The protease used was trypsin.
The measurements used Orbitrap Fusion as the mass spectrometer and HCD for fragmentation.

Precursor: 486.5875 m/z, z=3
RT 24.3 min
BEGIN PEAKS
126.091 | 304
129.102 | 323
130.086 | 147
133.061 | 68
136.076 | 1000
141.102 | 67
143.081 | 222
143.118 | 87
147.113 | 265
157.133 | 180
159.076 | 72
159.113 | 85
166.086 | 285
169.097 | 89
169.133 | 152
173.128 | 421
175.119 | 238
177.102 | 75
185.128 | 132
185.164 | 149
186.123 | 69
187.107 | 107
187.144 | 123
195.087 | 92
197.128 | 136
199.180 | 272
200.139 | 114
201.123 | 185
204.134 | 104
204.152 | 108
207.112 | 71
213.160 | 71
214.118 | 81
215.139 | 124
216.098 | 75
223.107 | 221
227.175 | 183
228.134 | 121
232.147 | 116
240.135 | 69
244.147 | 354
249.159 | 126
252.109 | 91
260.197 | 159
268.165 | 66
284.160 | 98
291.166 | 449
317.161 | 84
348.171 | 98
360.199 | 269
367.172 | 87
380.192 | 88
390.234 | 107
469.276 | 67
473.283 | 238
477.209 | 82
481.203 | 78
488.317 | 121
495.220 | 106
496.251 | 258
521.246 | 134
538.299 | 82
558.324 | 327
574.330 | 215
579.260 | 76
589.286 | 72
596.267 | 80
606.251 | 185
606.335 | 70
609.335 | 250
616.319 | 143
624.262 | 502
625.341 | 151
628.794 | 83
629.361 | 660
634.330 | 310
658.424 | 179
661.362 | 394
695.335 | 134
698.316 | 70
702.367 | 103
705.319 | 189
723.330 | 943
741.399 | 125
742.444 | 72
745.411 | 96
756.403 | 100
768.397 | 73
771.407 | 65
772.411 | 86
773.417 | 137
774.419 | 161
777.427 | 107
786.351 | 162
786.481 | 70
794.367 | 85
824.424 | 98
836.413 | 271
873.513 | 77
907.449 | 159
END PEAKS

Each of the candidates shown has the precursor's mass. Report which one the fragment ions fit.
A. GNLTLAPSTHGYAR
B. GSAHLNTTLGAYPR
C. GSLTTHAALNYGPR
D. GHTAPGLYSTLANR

Select D (GHTAPGLYSTLANR).

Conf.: secure, 99%
Peak identities: 136.076 (Y immonium), 661.362 (y6), 634.330 (b7), 360.199 (y3), 473.283 (y4), 175.119 (y1), 574.330 (y5), 616.319 (b7-H2O), 521.246 (b6), 824.424 (y7), 195.087 (b2), 367.172 (b4), 606.335 (a7)